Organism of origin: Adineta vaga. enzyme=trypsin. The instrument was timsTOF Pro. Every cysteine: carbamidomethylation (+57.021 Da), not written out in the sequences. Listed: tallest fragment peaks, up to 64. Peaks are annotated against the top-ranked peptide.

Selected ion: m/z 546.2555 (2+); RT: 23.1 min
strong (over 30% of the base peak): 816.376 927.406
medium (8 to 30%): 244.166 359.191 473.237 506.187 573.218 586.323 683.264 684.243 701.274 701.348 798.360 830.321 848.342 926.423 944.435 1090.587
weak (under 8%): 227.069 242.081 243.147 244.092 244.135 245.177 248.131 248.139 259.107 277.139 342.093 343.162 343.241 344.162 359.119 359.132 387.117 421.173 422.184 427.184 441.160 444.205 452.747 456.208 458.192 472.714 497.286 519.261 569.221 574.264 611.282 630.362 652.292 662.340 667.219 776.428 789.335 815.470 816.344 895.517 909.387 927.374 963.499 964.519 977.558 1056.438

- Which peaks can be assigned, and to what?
  y2 +PK at 244.166, y3 +D at 359.191, y4 +N at 473.237, y5 +L at 586.323, y6 +D at 701.348, y7 +D at 816.376, y8 +Q at 944.435, b4 at 506.187, b7 +LND at 848.342, y4-17 at 456.208, y7-18 at 798.360, y8-18 at 926.423, y8-17 at 927.406, b2-17 at 259.107, a2 at 248.139, internal QD at 244.092, internal DLN at 343.162, internal QDD at 359.119, internal DDLN at 458.192

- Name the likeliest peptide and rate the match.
  FQDDLNDPK
Estimated confidence: firm, 99%
Alternative assignments: none close

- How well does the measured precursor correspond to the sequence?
  theoretical_mz=546.2538; error=+3.1 ppm.

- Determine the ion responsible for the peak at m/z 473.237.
  Peak at m/z 473.237, assigned y4: the last 4 residues (NDPK), charge 1+.

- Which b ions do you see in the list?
  b4 and b7.